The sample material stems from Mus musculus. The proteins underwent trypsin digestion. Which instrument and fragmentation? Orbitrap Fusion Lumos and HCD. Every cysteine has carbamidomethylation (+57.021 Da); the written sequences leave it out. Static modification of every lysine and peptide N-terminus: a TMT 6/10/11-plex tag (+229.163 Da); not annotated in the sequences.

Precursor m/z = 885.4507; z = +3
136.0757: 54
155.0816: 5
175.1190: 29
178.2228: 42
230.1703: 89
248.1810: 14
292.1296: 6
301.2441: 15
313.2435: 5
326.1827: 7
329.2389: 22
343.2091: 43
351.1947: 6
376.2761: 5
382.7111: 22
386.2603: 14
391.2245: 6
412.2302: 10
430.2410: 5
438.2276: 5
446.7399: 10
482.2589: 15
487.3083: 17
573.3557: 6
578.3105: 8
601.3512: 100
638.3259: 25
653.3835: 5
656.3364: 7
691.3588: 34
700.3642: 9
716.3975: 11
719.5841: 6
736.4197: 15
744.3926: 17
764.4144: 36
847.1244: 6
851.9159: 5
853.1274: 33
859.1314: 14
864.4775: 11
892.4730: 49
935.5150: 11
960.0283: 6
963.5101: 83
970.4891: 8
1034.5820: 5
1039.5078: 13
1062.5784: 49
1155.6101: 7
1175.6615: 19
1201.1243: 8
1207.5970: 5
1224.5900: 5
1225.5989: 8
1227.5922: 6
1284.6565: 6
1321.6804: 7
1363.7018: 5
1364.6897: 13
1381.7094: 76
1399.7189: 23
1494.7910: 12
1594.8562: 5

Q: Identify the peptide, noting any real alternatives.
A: VGTNYQAVIPECKPES[Phospho]PAR [99%]

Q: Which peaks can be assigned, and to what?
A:
- Y immonium, 136.0757
- y1, 175.1190
- cleaved tag, 230.1703
- YQ internal, 292.1296
- a1, 301.2441
- y3-NH3, 326.1827
- b1, 329.2389
- y3, 343.2091
- b2, 386.2603
- y4-H3PO4, 412.2302
- b3, 487.3083
- a4, 573.3557
- y8-H3PO4++, 578.3105
- b4, 601.3512
- y6-H3PO4, 638.3259
- y10-H3PO4++, 691.3588
- a5, 736.4197
- PECK internal, 744.3926
- b5, 764.4144
- a6, 864.4775
- b6, 892.4730
- a7, 935.5150
- b13++, 960.0283
- b7, 963.5101
- PECKPE internal, 970.4891
- a8, 1034.5820
- b8, 1062.5784
- y8-H3PO4, 1155.6101
- b9, 1175.6615
- y9-H3PO4, 1284.6565
- y10-H3PO4, 1381.7094
- y11-H3PO4, 1494.7910

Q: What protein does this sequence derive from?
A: REST corepressor 2 (Rcor2, Q8C796), residues 48 to 66.